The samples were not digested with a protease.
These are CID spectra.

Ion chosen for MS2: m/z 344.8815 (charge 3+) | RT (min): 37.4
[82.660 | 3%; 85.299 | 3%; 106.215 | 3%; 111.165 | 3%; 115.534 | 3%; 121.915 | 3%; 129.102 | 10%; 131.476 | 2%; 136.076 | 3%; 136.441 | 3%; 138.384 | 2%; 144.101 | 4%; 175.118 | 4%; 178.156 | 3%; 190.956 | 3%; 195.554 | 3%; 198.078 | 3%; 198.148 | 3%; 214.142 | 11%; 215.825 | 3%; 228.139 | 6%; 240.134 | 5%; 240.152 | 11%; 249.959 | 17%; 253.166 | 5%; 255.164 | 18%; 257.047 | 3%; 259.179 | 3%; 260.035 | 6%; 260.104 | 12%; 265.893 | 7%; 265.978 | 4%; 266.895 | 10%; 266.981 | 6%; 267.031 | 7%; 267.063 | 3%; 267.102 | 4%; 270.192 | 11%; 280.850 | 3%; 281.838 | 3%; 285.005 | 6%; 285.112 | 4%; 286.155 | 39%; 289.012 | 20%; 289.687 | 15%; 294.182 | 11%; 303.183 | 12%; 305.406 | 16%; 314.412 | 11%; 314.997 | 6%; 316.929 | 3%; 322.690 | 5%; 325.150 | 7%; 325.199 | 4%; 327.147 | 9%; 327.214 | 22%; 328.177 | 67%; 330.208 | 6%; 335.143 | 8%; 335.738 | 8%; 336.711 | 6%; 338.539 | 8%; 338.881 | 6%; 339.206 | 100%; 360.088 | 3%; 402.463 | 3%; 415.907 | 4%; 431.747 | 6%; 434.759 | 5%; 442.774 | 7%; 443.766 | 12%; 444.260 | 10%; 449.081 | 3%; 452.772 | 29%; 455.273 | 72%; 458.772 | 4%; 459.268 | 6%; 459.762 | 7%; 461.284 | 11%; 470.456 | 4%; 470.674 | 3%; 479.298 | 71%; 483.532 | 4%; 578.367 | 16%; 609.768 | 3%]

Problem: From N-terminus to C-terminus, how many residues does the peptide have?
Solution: Residues: 9.

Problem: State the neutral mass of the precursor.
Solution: That works out to 1031.623 Da: (m/z − 1.00728) × 3.

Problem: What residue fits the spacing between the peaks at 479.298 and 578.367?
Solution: The distance between the peaks is 99.069, which fits the residue mass of valine (V), 99.068.

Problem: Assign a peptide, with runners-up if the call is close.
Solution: RIGQVGKFK
Confidence: 99%

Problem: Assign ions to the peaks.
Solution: 129.102 is y1-H2O, 228.139 is b4++, 240.152 is y4++, 253.166 is b2-NH3, 270.192 is b2, 289.687 is y5++, 294.182 is y2, 327.214 is b3, 338.881 is p-H2O+++, 339.206 is p-NH3+++, 434.759 is b8-H2O++, 443.766 is b8++, 455.273 is b4, 461.284 is y4-H2O, 479.298 is y4, 578.367 is y5

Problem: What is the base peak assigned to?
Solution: m/z 339.206 is labelled p-NH3+++, which refers to the whole peptide after loss of ammonia.

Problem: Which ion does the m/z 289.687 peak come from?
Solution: The ion y5++ accounts for m/z 289.687: the last 5 residues (VGKFK), charge 2+.

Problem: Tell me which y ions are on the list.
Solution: y2, y4 and y5.